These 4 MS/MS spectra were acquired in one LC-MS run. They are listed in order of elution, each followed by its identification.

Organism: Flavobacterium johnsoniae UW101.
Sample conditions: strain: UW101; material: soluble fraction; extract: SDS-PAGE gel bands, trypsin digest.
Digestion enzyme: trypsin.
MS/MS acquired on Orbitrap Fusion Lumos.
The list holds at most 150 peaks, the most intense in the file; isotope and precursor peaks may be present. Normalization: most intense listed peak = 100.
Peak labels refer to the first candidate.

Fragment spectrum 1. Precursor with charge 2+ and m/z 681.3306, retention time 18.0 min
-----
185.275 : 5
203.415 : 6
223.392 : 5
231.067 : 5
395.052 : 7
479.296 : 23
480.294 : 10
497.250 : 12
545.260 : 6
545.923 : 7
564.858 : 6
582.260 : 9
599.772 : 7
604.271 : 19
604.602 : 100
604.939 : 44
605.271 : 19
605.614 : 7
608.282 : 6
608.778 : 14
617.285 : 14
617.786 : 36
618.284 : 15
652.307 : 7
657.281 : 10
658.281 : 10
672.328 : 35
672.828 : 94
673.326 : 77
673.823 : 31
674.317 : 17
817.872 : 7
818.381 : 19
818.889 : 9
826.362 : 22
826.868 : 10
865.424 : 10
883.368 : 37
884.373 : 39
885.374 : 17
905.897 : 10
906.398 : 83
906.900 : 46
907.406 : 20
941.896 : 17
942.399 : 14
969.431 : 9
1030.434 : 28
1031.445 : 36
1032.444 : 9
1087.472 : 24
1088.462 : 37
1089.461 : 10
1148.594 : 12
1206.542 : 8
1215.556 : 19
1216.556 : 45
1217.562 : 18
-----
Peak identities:
mz,ion
479.296,y4
497.250,b4
599.772,b10-NH3++
608.282,b10++
657.281,b5
672.328,p-H2O++
672.828,p-NH3++
673.326,p-NH3++ 13C
673.823,p-NH3++ 13C2
865.424,y7
883.368,b7
884.373,b7 13C
885.374,b7 13C2
1030.434,b8
1031.445,b8 13C
1032.444,b8 13C2
1087.472,b9
1215.556,b10
Leading candidate: RPNEC[+57.0215]PEFGKK, 0.99
Modified residues: carbamidomethylation on C5
Formula: C58H92N18O18S
Precursor mass error: -6.7 ppm
Matched intensity: 40%
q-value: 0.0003

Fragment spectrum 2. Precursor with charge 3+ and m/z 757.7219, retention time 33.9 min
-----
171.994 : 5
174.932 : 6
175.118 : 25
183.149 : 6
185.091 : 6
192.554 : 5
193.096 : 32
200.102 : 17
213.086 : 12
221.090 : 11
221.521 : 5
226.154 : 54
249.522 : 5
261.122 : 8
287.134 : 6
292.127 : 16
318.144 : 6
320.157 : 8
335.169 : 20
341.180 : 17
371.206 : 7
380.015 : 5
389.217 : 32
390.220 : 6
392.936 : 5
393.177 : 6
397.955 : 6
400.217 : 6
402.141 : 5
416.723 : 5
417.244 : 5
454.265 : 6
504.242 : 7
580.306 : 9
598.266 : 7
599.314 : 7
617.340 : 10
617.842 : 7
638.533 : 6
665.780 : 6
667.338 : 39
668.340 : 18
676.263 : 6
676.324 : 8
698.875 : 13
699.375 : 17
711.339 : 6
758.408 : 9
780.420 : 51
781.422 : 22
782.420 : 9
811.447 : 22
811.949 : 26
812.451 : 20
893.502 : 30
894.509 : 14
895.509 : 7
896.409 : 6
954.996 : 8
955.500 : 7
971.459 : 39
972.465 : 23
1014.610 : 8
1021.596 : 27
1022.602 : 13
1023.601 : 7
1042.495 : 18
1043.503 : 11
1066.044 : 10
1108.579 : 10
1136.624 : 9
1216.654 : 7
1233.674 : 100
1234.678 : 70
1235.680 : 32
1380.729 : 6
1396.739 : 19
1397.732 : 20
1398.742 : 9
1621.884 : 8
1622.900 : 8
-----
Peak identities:
mz,ion
175.118,y1
185.091,internal DP-CO
193.096,internal GY-CO
200.102,b3
213.086,internal DP
221.090,internal GY
226.154,internal PK
261.122,internal YP
287.134,y2-NH3
292.127,internal AGY
341.180,internal DPK
389.217,internal PKY
390.220,internal PKY 13C
393.177,internal GYAT
400.217,y3-NH3
417.244,y3
454.265,internal PDKL
504.242,internal DPKY
580.306,y4
617.340,y10++
617.842,y10++ 13C
667.338,y5
668.340,y5 13C
698.875,y11++
699.375,y11++ 13C
780.420,y6
781.422,y6 13C
782.420,y6 13C2
811.447,y13++
811.949,y13++ 13C
812.451,y13++ 13C2
893.502,y7
894.509,y7 13C
895.509,y7 13C2
954.996,y16++
955.500,y16++ 13C
1021.596,y8
1022.602,y8 13C
1023.601,y8 13C2
1136.624,y9
1216.654,y10-NH3
1233.674,y10
1234.678,y10 13C
1235.680,y10 13C2
1396.739,y11
1397.732,y11 13C
1398.742,y11 13C2
1621.884,y13
1622.900,y13 13C
Leading candidate: AAGYATDPKYPDKLISYIER, 0.99
Modified residues: none
Formula: C104H159N25O32
Precursor mass error: -6.3 ppm
Matched intensity: 76%
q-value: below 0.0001

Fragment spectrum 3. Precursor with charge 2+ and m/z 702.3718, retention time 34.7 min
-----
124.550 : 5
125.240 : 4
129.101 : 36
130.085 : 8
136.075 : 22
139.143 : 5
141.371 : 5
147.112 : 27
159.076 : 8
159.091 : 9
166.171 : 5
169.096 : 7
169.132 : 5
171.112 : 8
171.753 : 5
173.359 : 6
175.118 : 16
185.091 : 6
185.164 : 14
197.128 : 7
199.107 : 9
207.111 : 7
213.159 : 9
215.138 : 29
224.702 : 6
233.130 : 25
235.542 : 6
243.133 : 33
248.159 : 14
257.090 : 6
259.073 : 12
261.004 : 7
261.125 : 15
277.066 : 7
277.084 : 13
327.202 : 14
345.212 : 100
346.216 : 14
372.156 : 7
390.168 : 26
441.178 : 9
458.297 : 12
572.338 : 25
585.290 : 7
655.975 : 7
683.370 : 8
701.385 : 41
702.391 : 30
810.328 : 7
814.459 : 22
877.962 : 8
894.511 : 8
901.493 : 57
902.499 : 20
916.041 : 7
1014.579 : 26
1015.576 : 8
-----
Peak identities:
mz,ion
129.101,y1-H2O
130.085,y1-NH3
147.112,y1
171.112,internal GL
199.107,internal PT
215.138,a2
233.130,internal M[+15.9949]L-CO
243.133,b2
248.159,y2
259.073,internal EM[+15.9949]-H2O
261.125,internal M[+15.9949]L
277.084,internal EM[+15.9949]
327.202,y3-H2O
345.212,y3
346.216,y3 13C
372.156,b3-H2O
390.168,b3
458.297,y4
572.338,y6
683.370,y7-H2O
814.459,y8
901.493,y9
902.499,y9 13C
1014.579,y10
1015.576,y10 13C
Leading candidate: LEM[+15.9949]LSLEGGLPTK, 0.99
Modified residues: oxidation on M3
Formula: C61H106N14O21S
Precursor mass error: -6.2 ppm
Matched intensity: 66%
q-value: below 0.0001

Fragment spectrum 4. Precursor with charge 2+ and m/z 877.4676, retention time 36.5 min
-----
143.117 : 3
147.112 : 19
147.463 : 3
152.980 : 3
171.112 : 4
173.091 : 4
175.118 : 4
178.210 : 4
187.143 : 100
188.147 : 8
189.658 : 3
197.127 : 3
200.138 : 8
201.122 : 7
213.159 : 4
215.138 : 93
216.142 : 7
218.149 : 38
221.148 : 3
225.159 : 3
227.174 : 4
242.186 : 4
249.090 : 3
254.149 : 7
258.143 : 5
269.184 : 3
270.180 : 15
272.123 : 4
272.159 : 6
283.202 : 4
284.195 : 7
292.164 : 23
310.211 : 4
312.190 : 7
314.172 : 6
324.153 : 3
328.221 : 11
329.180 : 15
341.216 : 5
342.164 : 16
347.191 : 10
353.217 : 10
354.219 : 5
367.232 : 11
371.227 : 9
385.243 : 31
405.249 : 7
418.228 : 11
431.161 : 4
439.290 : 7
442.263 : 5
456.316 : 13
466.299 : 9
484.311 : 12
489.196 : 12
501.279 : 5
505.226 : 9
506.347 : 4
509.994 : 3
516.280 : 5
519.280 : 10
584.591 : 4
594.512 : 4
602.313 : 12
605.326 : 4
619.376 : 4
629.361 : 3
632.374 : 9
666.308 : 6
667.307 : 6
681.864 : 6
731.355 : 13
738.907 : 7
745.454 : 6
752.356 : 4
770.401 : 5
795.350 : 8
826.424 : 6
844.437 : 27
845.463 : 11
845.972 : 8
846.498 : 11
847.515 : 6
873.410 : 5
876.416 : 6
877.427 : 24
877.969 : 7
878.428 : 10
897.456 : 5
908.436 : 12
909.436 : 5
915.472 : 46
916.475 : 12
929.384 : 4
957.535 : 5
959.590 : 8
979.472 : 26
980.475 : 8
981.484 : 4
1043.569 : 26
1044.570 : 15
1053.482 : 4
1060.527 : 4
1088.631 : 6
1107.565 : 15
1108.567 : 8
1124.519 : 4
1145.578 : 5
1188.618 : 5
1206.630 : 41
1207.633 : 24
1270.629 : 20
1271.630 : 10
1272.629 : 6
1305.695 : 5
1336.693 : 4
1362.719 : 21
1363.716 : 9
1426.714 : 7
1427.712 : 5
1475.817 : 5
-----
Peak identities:
mz,ion
143.117,internal LG-CO
147.112,y1
171.112,internal LG
173.091,internal TA
187.143,a2
188.147,a2 13C
197.127,b2-H2O
200.138,y2-H2O
201.122,y2-NH3
215.138,b2
216.142,b2 13C
218.149,y2
227.174,internal LL
249.090,internal M[+15.9949]T
270.180,internal LGV
272.123,internal AEA
284.195,internal LLG
292.164,internal YK
310.211,b3-H2O
314.172,internal ALE
328.221,b3
329.180,y3-H2O
347.191,y3
367.232,b4-H2O
385.243,b4
418.228,y4
442.263,internal KALE
456.316,a5
466.299,b5-H2O
484.311,b5
519.280,y5
602.313,y6-CH4SO
629.361,b6-H2O
666.308,y6
731.355,y7-CH4SO
770.401,y14++
795.350,y7
844.437,y8-CH4SO
846.498,b8
908.436,y8
909.436,y8 13C
915.472,y9-CH4SO
916.475,y9-CH4SO 13C
959.590,b9
979.472,y9
980.475,y9 13C
981.484,y9 13C2
1043.569,y10-CH4SO
1044.570,y10-CH4SO 13C
1088.631,b10
1107.565,y10
1108.567,y10 13C
1206.630,y11-CH4SO
1207.633,y11-CH4SO 13C
1270.629,y11
1271.630,y11 13C
1272.629,y11 13C2
1305.695,y12-CH4SO
1362.719,y13-CH4SO
1363.716,y13-CH4SO 13C
1426.714,y13
1427.712,y13 13C
Leading candidate: TLLGVYKALEM[+15.9949]TAEAK, 0.99
Modified residues: oxidation on M11
Formula: C78H132N18O25S
Precursor mass error: -7.1 ppm
Matched intensity: 72%
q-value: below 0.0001